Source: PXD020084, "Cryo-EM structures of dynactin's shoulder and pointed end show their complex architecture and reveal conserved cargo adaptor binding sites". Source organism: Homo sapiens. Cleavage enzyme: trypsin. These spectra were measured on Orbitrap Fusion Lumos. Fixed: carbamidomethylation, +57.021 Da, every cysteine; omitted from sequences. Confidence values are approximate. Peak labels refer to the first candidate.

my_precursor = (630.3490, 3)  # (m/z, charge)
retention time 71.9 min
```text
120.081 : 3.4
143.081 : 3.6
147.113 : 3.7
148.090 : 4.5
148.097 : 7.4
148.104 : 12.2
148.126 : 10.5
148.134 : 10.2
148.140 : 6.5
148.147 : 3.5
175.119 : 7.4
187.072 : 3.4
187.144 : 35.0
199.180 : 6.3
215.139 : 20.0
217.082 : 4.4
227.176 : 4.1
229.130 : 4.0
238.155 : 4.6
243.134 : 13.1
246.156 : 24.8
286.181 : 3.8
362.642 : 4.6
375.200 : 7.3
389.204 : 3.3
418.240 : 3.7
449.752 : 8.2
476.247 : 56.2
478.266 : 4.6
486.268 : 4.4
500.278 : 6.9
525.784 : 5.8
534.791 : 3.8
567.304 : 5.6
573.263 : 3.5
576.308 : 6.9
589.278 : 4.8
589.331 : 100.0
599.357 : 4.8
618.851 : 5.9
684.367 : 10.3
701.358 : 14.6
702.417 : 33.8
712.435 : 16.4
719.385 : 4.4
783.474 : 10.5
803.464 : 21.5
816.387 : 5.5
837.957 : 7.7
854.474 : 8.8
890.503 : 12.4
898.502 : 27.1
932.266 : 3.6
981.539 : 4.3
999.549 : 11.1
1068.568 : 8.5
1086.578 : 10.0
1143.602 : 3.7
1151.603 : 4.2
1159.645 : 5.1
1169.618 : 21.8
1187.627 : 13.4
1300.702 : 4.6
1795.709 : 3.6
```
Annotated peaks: y5 (589.331), y4 (476.247), a2 (187.144), y6 (702.417), b8 (898.502), y2 (246.156), b11-18 (1169.618), y7 (803.464), b2 (215.139), b6 (712.435), b11 (1187.627), y8 (890.503), b9 (999.549), b7 (783.474), b10 (1086.578), b10-18 (1068.568), b8(2+) (449.752), y15(2+) (837.957), y1 (175.119), y3 (375.200), b9(2+) (500.278), internal LI-28 (199.180), b5 (599.357), b12 (1300.702), internal DT (217.082), b4 (486.268), b9-18 (981.539), internal LI (227.176), y2-17 (229.130), b10-18(2+) (534.791), internal AD (187.072)
Proposed sequence: TIDRLIADTSTIITEAR [99%]
PTMs: none; Elemental formula: C80H141N23O29; Error: -0.7 ppm; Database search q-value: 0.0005; Protein's organism: Homo sapiens